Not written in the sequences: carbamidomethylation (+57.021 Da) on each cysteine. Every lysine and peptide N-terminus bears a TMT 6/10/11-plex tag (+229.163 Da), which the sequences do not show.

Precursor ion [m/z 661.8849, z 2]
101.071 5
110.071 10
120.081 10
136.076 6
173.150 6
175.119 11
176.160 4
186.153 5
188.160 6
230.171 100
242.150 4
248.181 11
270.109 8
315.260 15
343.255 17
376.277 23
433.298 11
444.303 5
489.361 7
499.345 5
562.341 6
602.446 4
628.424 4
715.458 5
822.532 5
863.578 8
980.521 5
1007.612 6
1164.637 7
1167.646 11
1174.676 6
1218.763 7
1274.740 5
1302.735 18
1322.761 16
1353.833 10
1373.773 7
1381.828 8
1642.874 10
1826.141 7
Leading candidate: LTLASFTQGR [high]
Modified residues: only the fixed ones
Calculated monoisotopic mass: 1321.7557 Da
Precursor error: -0.3 ppm
Intensity explained: 46%
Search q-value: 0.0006
Source protein: FK506-binding protein-like (FKBPL, Q9UIM3)
Position in protein: 187-196
Organism: Homo sapiens
Observed mass: 1321.755 Da
Peak annotations: y1 at 175.119, y9 at 980.521, b1 at 343.255, b2 at 444.303, b4 at 628.424, b5 at 715.458, a1 at 315.260, precursor at 1322.761, immonium Q at 101.071, immonium F at 120.081, whole tag at 230.171

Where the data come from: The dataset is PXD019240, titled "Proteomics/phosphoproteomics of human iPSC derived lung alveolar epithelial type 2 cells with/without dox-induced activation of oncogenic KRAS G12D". The sample was taken from Homo sapiens. Sample conditions: strain: iPSC line with NKX2-1 GFP and SFTPC tdTomato reporters; material: iPSC-derived alveolar epithelial type 2 cells; genotype: doxycycline-inducible KRAS G12D in AAVS1; extract: whole proteome; tmt mix: doxycycline vs vehicle. Cleaved with trypsin. These spectra were measured on Q Exactive HF-X. Multiply charged fragments may be listed at their singly charged m/z, since the data were charge-deconvoluted.